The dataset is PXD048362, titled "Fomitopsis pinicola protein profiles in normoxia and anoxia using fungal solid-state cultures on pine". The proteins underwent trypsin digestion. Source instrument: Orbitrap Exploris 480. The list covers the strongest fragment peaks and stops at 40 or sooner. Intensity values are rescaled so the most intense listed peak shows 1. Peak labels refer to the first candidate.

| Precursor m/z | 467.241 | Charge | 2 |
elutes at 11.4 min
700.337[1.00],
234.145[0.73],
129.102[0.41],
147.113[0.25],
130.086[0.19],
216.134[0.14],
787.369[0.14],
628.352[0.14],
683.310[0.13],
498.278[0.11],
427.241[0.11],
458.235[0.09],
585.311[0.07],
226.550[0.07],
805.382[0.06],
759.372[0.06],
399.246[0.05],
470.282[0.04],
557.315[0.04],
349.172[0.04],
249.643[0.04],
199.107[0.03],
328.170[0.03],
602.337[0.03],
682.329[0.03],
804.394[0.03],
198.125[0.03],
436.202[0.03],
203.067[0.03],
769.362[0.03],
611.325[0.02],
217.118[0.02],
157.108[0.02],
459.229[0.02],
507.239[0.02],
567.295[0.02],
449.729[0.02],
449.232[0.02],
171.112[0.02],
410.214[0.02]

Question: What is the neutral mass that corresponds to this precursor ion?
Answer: Take the m/z, subtract 1.00728, multiply what remains by 2, and you get 932.467 Da.

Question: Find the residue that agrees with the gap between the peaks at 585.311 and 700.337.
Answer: Observed difference: 115.026. Matching residue: aspartate (D). Residue mass: 115.027.

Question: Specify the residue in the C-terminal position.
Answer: Lysine, i.e. K.

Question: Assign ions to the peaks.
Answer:
ion	m/z
y1 +K	147.113
y2 +S	234.145
y3 +D	349.172
y4 +S	436.202
y5 +A	507.239
b3 +RGN	328.170
b4 +V	427.241
b5 +A	498.278
b5²⁺	249.643
b6 +S	585.311
b7 +D	700.337
b8 +S	787.369
y1-H2O	129.102
y1-NH3	130.086
y2-H2O	216.134
y2-NH3	217.118
b4-NH3	410.214
b6-H2O	567.295
b7-H2O	682.329
b7-NH3	683.310
b8-H2O	769.362
a4	399.246
a5	470.282
a6	557.315
a8	759.372
parent-H2O²⁺	458.235
internal VA	171.112
internal SD	203.067

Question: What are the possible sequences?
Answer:
#1 RGNVASDSK	very strong, 99%

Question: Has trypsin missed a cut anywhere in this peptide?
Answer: Yes: after R1 (1 in all).

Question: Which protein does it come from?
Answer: Elongation factor 1-alpha (tef1, Q5EG88), residues 305 to 313; it is shared, with other genes numbering 2.

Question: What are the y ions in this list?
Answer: y1, y2, y3, y4 and y5.

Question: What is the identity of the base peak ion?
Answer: What appears at m/z 700.337 is b7, namely the first 7 residues (RGNVASD), charge 1+.